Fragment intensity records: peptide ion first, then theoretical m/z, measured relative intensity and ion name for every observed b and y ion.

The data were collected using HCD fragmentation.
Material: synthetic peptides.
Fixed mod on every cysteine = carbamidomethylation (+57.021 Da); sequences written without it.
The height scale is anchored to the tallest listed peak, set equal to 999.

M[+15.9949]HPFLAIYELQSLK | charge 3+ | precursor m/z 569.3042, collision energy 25
peak 1231.618 I=20 <b10>
peak 1118.534 I=120 <b9>
peak 993.562 I=80 <y8>
peak 989.491 I=80 <b8>
peak 880.477 I=809 <y7>
peak 826.428 I=659 <b7>
peak 723.858 I=30 <b12^2+>
peak 717.414 I=529 <y6>
peak 713.344 I=999 <b6>
peak 642.307 I=190 <b5>
peak 616.313 I=20 <b10^2+>
peak 588.372 I=440 <y5>
peak 559.771 I=90 <b9^2+>
peak 529.223 I=50 <b4>
peak 497.284 I=60 <y8^2+>
peak 495.249 I=40 <b8^2+>
peak 475.287 I=160 <y4>
peak 440.742 I=300 <y7^2+>
peak 413.718 I=70 <b7^2+>
peak 357.176 I=140 <b6^2+>
peak 347.229 I=130 <y3>
peak 285.102 I=80 <b2>
peak 265.115 I=70 <b4^2+>
peak 260.197 I=40 <y2>
peak 147.113 I=130 <y1>

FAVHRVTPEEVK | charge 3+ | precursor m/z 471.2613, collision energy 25
peak 1166.595 I=20 <b10>
peak 811.457 I=50 <b7>
peak 702.367 I=30 <y6>
peak 632.854 I=599 <y11^2+>
peak 611.341 I=20 <b5>
peak 601.319 I=140 <y5>
peak 597.336 I=999 <y10^2+>
peak 583.801 I=370 <b10^2+>
peak 547.801 I=420 <y9^2+>
peak 519.280 I=60 <b9^2+>
peak 479.272 I=70 <y8^2+>
peak 455.240 I=10 <b4>
peak 406.232 I=110 <b7^2+>
peak 375.224 I=10 <y3>
peak 355.708 I=40 <b6^2+>
peak 318.181 I=20 <b3>
peak 306.174 I=20 <b5^2+>
peak 301.163 I=30 <y5^2+>
peak 246.181 I=220 <y2>
peak 219.113 I=240 <b2>
peak 147.113 I=90 <y1>

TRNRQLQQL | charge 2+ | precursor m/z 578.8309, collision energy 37
peak 899.506 I=874 <y7>
peak 897.501 I=100 <b7>
peak 785.463 I=200 <y6>
peak 769.443 I=375 <b6>
peak 656.359 I=125 <b5>
peak 528.300 I=774 <b4>
peak 513.284 I=674 <b8^2+>
peak 449.254 I=999 <b7^2+>
peak 388.219 I=100 <y3>
peak 385.225 I=624 <b6^2+>
peak 372.199 I=175 <b3>
peak 328.683 I=350 <b5^2+>
peak 264.654 I=575 <b4^2+>
peak 260.160 I=350 <y2>
peak 258.156 I=225 <b2>
peak 132.102 I=275 <y1>

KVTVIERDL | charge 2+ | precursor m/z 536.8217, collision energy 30
peak 944.541 I=310 <y8>
peak 845.473 I=999 <y7>
peak 744.425 I=170 <y6>
peak 645.357 I=230 <y5>
peak 541.371 I=20 <b5>
peak 532.273 I=110 <y4>
peak 471.274 I=60 <b8^2+>
peak 428.287 I=40 <b4>
peak 413.761 I=20 <b7^2+>
peak 403.230 I=50 <y3>
peak 329.218 I=50 <b3>
peak 228.171 I=160 <b2>

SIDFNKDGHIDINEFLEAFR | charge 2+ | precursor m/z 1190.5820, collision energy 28
peak 1560.781 I=333 <y13>
peak 1253.616 I=666 <y10>
peak 1242.575 I=333 <b11>
peak 1138.589 I=666 <y9>
peak 1127.548 I=333 <b10>
peak 1090.524 I=333 <y18^2+>
peak 1033.010 I=999 <y17^2+>
peak 820.384 I=333 <b7>

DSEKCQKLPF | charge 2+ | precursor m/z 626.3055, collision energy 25
peak 989.472 I=420 <b8>
peak 876.388 I=70 <b7>
peak 792.407 I=20 <y6>
peak 748.293 I=20 <b6>
peak 568.792 I=70 <y9^2+>
peak 543.766 I=100 <b9^2+>
peak 525.276 I=30 <y8^2+>
peak 504.318 I=10 <y4>
peak 495.240 I=90 <b8^2+>
peak 460.755 I=30 <y7^2+>
peak 376.223 I=70 <y3>
peak 263.139 I=999 <y2>
peak 166.086 I=10 <y1>

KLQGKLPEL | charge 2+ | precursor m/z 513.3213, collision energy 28
peak 897.540 I=333 <y8>
peak 784.456 I=416 <y7>
peak 668.445 I=583 <b6>
peak 656.398 I=333 <y6>
peak 555.361 I=166 <b5>
peak 471.281 I=166 <y4>
peak 447.774 I=833 <b8^2+>
peak 427.266 I=416 <b4>
peak 383.253 I=166 <b7^2+>
peak 370.245 I=166 <b3>
peak 358.197 I=999 <y3>
peak 242.186 I=166 <b2>

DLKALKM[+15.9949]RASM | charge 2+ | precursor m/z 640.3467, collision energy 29
peak 1051.575 I=60 <y9>
peak 923.480 I=709 <y8>
peak 852.443 I=509 <y7>
peak 739.359 I=460 <y6>
peak 669.429 I=50 <b6>
peak 611.264 I=290 <y5>
peak 582.833 I=999 <y10^2+>
peak 565.821 I=320 <b10^2+>
peak 541.334 I=300 <b5>
peak 526.291 I=929 <y9^2+>
peak 522.305 I=220 <b9^2+>
peak 486.787 I=80 <b8^2+>
peak 464.229 I=80 <y4>
peak 462.244 I=80 <y8^2+>
peak 428.250 I=559 <b4>
peak 357.213 I=120 <b3>
peak 237.090 I=60 <y2>
peak 229.118 I=100 <b2>
peak 150.058 I=90 <y1>

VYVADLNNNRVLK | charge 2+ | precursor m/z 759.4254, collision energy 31
peak 1371.738 I=69 <b12>
peak 1258.654 I=34 <b11>
peak 1255.712 I=379 <y11>
peak 1159.585 I=69 <b10>
peak 1156.643 I=586 <y10>
peak 1085.606 I=379 <y9>
peak 970.579 I=276 <y8>
peak 857.495 I=276 <y7>
peak 743.452 I=103 <y6>
peak 709.891 I=276 <y12^2+>
peak 629.409 I=69 <y5>
peak 628.359 I=551 <y11^2+>
peak 580.296 I=69 <b10^2+>
peak 578.825 I=207 <y10^2+>
peak 548.271 I=138 <b5>
peak 485.793 I=69 <y8^2+>
peak 362.207 I=310 <b3>
peak 263.139 I=999 <b2>
peak 260.197 I=103 <y2>
peak 147.113 I=276 <y1>